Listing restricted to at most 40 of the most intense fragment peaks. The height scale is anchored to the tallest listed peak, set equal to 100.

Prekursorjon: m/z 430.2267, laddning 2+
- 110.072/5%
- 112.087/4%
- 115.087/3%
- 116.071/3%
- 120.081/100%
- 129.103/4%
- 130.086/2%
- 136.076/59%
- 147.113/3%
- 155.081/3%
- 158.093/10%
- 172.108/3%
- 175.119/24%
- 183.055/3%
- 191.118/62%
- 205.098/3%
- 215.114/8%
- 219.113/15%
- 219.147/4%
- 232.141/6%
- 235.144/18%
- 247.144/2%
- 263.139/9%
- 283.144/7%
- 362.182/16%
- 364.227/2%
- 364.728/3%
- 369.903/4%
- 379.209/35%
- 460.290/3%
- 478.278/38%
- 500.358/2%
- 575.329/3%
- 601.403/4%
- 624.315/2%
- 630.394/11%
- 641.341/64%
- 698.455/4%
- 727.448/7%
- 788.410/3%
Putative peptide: AFYVFGR (99%)
PTMs: none
Chemical formula: C43H58N10O9
Calculated monoisotopic mass: 858.4388 Da
Precursor error: +0.0 ppm
Share of listed intensity explained: 86%
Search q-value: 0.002
Neutral mass: 858.439 Da
Residues whose order the peaks leave open: none
Peak annotations:
175.12 y1+
232.14 y2+
379.21 y3+
478.28 y4+
641.34 y5+
788.41 y6+
219.11 b2+
158.09 y1-NH3+
215.11 y2-NH3+
362.18 y3-NH3+
624.32 y5-NH3+
191.12 a2+
205.10 internal-FG
219.15 internal-VF-CO
235.14 internal-YV-CO
247.14 internal-VF
263.14 internal-YV
112.09 imm R-NH3
120.08 imm F
136.08 imm Y

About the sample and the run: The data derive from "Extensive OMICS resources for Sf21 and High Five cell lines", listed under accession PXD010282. Species listed for the study: Spodoptera frugiperda and Trichoplusia ni. The sample: strain: Sf21; material: cells; extract: tryptic peptides, high pH reversed-phase prefractionated; method: MaxQuant Andromeda peak list, HCD FTMS. Cleavage enzyme: trypsin. Fragment peaks have been charge-reduced to 1+ wherever their charge could be determined.